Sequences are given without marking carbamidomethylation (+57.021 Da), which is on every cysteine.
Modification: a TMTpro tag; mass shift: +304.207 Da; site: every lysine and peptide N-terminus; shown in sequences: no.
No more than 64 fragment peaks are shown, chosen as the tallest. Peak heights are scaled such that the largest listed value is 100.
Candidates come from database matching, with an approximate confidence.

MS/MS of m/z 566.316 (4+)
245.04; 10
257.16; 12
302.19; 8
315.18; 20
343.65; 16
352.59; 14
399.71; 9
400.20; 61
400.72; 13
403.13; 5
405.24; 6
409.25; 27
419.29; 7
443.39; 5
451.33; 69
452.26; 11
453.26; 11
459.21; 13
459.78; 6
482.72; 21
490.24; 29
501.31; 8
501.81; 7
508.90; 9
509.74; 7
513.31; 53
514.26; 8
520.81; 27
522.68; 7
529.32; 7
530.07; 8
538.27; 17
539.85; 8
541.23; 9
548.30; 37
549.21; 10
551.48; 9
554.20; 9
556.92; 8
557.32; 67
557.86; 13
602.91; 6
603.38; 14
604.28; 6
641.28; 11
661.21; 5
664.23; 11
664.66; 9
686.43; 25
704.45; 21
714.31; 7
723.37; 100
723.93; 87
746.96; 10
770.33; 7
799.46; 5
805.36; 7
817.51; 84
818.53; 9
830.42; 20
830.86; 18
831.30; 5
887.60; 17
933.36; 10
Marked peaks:
513.31	y5
257.16	y5 2+
641.28	y6
770.33	y7
459.21	y8 2+
508.90	y9 2+
602.91	y11 2+
723.37	y14 2+
830.42	y16 2+
419.29	b1
490.24	b2
603.38	b3
704.45	b4
817.51	b5
746.96	b12 2+
686.43	b4-H2O
799.46	b5-H2O
514.26	y5 iso1
604.28	b3 iso1
818.53	b5 iso1
Best candidate: NAITLPSGTSVFEQPAGLR - confident
Mods: only the fixed ones; Molecular formula: C94[13C]7H165N25[15N]2O31; Theoretical neutral mass: 2261.2340 Da; Intensity explained: 38%; Source protein: phospholipase C (KY5_5660, A0A291QGJ5); Location: 82-100; Protein's organism: Streptomyces formicae

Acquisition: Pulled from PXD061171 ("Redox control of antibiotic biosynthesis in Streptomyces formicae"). The sample derives from Streptomyces formicae. The sample: material: whole-cell biomass; medium: SFM agar; time: 5 days growth. The enzyme used for digestion was trypsin. Note that the data were acquired on Orbitrap Eclipse with CID fragmentation. MS2 resolution: low (0.5 m/z tolerance).